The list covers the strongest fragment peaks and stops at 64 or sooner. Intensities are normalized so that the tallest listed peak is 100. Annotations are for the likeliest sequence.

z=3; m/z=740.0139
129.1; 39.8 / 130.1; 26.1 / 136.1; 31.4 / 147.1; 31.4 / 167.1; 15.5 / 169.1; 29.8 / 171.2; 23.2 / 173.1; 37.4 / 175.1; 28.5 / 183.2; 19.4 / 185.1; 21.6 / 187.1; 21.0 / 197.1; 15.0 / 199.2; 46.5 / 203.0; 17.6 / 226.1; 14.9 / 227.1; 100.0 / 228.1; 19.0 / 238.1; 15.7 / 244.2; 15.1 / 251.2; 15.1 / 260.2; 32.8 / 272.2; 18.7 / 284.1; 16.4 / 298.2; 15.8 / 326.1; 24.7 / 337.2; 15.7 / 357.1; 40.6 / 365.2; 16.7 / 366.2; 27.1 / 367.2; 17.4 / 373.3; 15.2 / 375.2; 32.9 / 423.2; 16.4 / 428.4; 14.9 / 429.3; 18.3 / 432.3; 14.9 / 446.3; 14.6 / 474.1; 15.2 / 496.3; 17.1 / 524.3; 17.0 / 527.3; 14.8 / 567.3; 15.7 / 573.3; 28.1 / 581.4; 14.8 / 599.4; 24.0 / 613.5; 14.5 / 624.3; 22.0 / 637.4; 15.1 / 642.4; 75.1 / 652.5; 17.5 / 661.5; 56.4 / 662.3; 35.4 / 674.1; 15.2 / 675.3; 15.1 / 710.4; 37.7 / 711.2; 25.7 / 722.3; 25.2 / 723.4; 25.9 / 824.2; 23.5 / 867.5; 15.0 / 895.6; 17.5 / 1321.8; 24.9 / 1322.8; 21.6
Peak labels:
y1-H2O 129.1
y1 147.1
b2 173.1
b3 or y2 260.2
b4-H2O 357.1
y3 373.3
b4 375.2
a5 446.3
b5 or y12^3+ 474.1
y5-H2O 581.4
y5 599.4
y10^2+ 613.5
y12^2+ 710.4
y12-H3PO4 1321.8
Best hit: GDSDVPEVPPSSDRT(+79.97)PEILK
P(correct): 75%
Also possible: GDSDVPEVPPSS(+79.97)DRTPEILK 15%; GDSDVPEVPPS(+79.97)SDRTPEILK 10%
The fragments leave the site open.
Protein: Phosphatidate cytidylyltransferase 1 (Cds1, P98191) | Protein positions: 54-73 | Organism: Mus musculus | Observed mass: 2217.020 Da

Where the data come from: The sample is from Mus musculus. The instrument used was Orbitrap Fusion Lumos. Fragment m/z values are accurate only to about 0.5.